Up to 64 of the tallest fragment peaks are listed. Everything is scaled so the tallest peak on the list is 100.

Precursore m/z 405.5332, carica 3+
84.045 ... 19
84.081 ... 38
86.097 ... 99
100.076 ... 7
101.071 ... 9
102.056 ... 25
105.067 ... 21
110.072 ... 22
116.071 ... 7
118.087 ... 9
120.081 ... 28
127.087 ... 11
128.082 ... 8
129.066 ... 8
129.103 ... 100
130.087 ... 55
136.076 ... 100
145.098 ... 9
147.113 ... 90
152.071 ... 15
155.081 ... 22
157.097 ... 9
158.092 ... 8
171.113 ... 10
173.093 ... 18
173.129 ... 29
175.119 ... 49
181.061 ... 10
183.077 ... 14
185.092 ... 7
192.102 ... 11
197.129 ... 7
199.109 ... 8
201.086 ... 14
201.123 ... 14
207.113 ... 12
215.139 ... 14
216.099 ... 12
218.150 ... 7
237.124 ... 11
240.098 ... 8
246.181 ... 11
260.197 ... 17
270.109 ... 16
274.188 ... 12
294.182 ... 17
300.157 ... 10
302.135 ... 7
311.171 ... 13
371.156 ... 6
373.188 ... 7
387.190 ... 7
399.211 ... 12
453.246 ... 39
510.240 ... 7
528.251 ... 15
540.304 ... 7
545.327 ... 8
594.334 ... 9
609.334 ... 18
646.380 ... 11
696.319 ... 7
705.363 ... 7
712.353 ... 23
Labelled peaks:
175.119: y1
399.211: y3
528.251: y4
197.129: b2
158.092: y1-NH3
510.240: y4-H2O
84.045: immonium E-H2O
86.097: immonium L/I
102.056: immonium E
110.072: immonium H
Peptide matches:
1. VPTM[Oxidation]EIESHR	90%
PTMs: oxidation on M4 | Chemical formula: C50H83N15O18S | Calculated monoisotopic mass: 1213.5761 Da | Precursor mass error: +1.4 ppm | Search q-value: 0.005 | Source protein: Dynein heavy chain, cytoplasmic (dhc-1, Q19020) | Position in protein: 2494-2503 | Organism: Caenorhabditis elegans | Neutral mass: 1213.578 Da | Residues whose order the peaks leave open: V1-P2, T3-I6, S8-H9

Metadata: The study covers Caenorhabditis elegans and Homo sapiens. Protein cleavage by trypsin. Spectra were acquired by HCD fragmentation; the instrument was Q Exactive HF.